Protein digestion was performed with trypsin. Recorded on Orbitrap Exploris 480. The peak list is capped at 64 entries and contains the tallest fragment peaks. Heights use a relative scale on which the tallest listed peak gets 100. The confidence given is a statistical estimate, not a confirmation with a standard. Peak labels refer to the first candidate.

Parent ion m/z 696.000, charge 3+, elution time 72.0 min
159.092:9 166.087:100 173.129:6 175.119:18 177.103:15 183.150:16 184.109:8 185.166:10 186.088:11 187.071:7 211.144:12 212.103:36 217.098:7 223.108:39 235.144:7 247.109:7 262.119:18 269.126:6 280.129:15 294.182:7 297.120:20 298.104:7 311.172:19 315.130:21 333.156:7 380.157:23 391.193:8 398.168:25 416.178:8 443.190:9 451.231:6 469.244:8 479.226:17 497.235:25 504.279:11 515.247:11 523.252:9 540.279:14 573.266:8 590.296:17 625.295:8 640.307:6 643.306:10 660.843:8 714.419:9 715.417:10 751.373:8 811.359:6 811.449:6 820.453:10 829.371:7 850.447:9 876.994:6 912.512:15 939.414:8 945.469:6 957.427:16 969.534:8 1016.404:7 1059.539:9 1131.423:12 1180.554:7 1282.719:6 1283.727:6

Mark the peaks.
y1 (166.087); internal PL-CO (183.150); internal NP-CO (184.109); internal GQ (186.088); b2 (187.071); internal PL (211.144); internal NP (212.103); y2 (223.108); y3-H2O (262.119); y3 (280.129); b3-H2O (297.120); b3-NH3 (298.104); internal PNV (311.172); b3 (315.130); b4-H2O (398.168); b4 (416.178); internal QADQ (443.190); b5-H2O (497.235); b5 (515.247); internal PLTNN (540.279); y6-NH3 (573.266); y6 (590.296); b6-H2O (625.295); b6 (643.306); b8-H2O (811.359); b8 (829.371); b9-H2O (939.414); b9 (957.427)

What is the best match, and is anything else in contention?
EGQTVQADQPLTNNPNVGGF (very strong)

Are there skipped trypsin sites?
Missed cleavages: none.

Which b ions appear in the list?
b2, b3, b4, b5, b6, b8 and b9.